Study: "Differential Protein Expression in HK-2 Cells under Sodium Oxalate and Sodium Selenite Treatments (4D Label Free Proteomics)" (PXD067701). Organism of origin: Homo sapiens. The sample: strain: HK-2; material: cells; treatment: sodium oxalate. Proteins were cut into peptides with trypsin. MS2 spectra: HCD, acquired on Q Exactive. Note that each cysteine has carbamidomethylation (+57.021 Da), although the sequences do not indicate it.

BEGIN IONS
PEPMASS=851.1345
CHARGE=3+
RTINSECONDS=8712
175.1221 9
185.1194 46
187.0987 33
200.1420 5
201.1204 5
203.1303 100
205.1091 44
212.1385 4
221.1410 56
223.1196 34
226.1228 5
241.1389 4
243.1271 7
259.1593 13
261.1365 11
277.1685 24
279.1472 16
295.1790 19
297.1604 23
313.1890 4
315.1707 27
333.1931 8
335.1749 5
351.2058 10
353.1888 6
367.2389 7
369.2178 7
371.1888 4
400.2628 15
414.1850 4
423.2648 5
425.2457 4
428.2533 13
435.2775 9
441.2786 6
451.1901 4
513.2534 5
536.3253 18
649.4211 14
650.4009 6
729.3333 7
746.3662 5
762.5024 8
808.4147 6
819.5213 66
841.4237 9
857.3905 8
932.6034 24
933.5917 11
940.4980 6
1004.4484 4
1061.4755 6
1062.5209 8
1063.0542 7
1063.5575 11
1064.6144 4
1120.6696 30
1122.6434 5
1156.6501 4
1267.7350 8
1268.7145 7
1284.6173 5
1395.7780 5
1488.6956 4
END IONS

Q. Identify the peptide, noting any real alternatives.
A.
* VTNIPQGMVTDQFGMIGLLTFIR: 99%

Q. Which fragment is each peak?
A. 175.1221 = y1, 201.1204 = b2, 297.1604 = b3-H2O, 315.1707 = b3, 400.2628 = a4, 414.1850 = int(PQGM), 428.2533 = b4, 435.2775 = y3, 513.2534 = int(PQGMV), 536.3253 = y4, 649.4211 = y5, 762.5024 = y6, 819.5213 = y7, 841.4237 = b8, 932.6034 = y8, 940.4980 = b9, 1120.6696 = y10, 1267.7350 = y11, 1284.6173 = b12, 1395.7780 = y12, 1488.6956 = b14